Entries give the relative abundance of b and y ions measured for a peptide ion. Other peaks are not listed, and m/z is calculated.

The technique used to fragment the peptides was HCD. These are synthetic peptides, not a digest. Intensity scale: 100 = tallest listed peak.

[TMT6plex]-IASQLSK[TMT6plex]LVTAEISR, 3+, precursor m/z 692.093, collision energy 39
175.119;100 <y(1)>,
262.151;17 <y(2)>,
343.254;100 <b(1)>,
375.235;67 <y(3)>,
414.291;50 <b(2)>,
501.323;17 <b(3)>,
593.882;83 <b(7) 2+>,
629.382;33 <b(4)>,
650.424;67 <b(8) 2+>,
666.906;17 <y(10) 2+>,
676.362;33 <y(6)>,
699.958;50 <b(9) 2+>,
750.482;33 <b(10) 2+>,
775.431;17 <y(7)>,
786.000;17 <b(11) 2+>,
830.993;17 <y(13) 2+>,
850.522;67 <b(12) 2+>,
866.512;67 <y(14) 2+>,
888.515;17 <y(8)>,
950.580;17 <b(14) 2+>

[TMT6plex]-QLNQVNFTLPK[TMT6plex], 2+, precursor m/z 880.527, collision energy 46
358.229;100 <b(1)>,
376.276;32 <y(1)>,
471.313;34 <b(2)>,
473.328;82 <y(2)>,
585.356;47 <b(3)>,
687.460;2 <y(4)>,
713.414;43 <b(4)>,
812.483;11 <b(5)>,
926.526;15 <b(6)>,
1073.594;3 <b(7)>

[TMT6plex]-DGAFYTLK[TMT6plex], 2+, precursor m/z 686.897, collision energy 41
345.197;100 <b(1)>,
376.276;62 <y(1)>,
402.219;22 <b(2)>,
473.256;40 <b(3)>,
489.360;26 <y(2)>,
590.407;25 <y(3)>,
620.324;45 <b(4)>,
753.471;18 <y(4)>,
783.387;27 <b(5)>,
884.435;18 <b(6)>,
900.539;8 <y(5)>,
971.576;2 <y(6)>,
997.519;4 <b(7)>,
1028.598;21 <y(7)>

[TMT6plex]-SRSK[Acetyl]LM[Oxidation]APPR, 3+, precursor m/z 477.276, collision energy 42
175.119;100 <y(1)>,
185.116;10 <y(3) 2+>,
237.155;19 <b(2) 2+>,
272.172;27 <y(2)>,
280.671;6 <b(3) 2+>,
365.724;23 <b(4) 2+>,
369.224;71 <y(3)>,
422.266;44 <b(5) 2+>,
440.262;69 <y(4)>,
495.784;47 <b(6) 2+>,
531.302;29 <b(7) 2+>,
560.335;86 <b(3)>,
579.829;7 <b(8) 2+>

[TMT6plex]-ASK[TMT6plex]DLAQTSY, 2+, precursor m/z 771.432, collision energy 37
182.081;16 <y(1)>,
269.113;12 <y(2)>,
301.207;20 <b(1)>,
388.239;8 <b(2)>,
487.308;52 <b(5) 2+>,
522.826;70 <b(6) 2+>,
586.856;100 <b(7) 2+>,
637.379;36 <b(8) 2+>,
680.895;12 <b(9) 2+>,
860.524;56 <b(4)>,
973.608;20 <b(5)>,
1044.645;22 <b(6)>,
1154.625;4 <y(8)>,
1172.704;10 <b(7)>,
1241.657;6 <y(9)>

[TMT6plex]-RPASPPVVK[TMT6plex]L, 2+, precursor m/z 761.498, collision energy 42
386.271;100 <b(1)>,
418.253;7 <b(6) 2+>,
441.305;9 <y(6) 2+>,
467.787;4 <b(7) 2+>,
483.324;2 <b(2)>,
489.360;45 <y(2)>,
554.361;7 <b(3)>,
588.428;30 <y(3)>,
641.393;12 <b(4)>,
695.950;14 <b(9) 2+>,
784.549;18 <y(5)>,
881.602;52 <y(6)>,
934.567;7 <b(7)>,
968.634;9 <y(7)>,
1033.636;9 <b(8)>,
1136.724;27 <y(9)>

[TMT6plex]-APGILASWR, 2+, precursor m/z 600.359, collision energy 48
175.119;97 <y(1)>,
301.207;100 <b(1)>,
361.198;20 <y(2)>,
398.260;5 <b(2)>,
448.230;12 <y(3)>,
455.282;60 <b(3)>,
519.267;13 <y(4)>,
568.366;77 <b(4)>,
632.352;10 <y(5)>,
681.450;22 <b(5)>,
745.436;2 <y(6)>,
752.487;7 <b(6)>,
802.457;8 <y(7)>,
839.519;3 <b(7)>,
899.510;20 <y(8)>

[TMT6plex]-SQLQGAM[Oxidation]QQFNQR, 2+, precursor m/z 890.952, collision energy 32
175.119;51 <y(1)>,
303.178;19 <y(2)>,
317.202;61 <b(1)>,
445.261;100 <b(2)>,
558.345;88 <b(3)>,
564.289;22 <y(4)>,
686.403;98 <b(4)>,
692.347;19 <y(5)>,
743.425;36 <b(5)>,
814.462;68 <b(6)>,
820.406;27 <y(6)>,
961.497;12 <b(7)>,
967.441;6 <y(7)>,
1038.479;7 <y(8)>,
1089.556;10 <b(8)>,
1095.500;26 <y(9)>,
1217.615;12 <b(9)>,
1223.559;17 <y(10)>,
1336.643;14 <y(11)>,
1364.683;6 <b(10)>,
1464.701;8 <y(12)>,
1478.726;5 <b(11)>,
1606.785;7 <b(12)>